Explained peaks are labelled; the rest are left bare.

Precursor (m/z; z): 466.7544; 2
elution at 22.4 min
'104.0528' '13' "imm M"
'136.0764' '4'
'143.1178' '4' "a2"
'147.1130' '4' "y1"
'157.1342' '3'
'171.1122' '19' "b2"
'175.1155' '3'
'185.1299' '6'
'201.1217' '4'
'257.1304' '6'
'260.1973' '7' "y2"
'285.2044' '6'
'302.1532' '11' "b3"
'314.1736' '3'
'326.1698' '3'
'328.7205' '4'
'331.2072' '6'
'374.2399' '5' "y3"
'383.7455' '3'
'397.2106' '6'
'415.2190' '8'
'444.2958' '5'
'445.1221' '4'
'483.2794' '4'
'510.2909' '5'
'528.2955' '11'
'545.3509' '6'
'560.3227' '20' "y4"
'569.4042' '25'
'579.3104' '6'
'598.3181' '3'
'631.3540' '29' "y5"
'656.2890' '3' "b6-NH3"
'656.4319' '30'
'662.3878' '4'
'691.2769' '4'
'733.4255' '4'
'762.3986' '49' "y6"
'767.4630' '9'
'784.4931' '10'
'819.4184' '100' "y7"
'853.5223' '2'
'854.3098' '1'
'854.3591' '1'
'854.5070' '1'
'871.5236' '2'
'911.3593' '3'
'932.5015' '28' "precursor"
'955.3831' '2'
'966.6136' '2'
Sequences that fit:
#1 IGMAWNLK (99%)
Theoretical neutral mass: 931.4950 Da; Bond coverage: 7 of 7

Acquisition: Experimental condition: organism: Schwanniomyces etchellsii; strain: CECT 11406; material: yeast cells. Proteins were proteolysed with trypsin. MS/MS acquired on TripleTOF 6600+.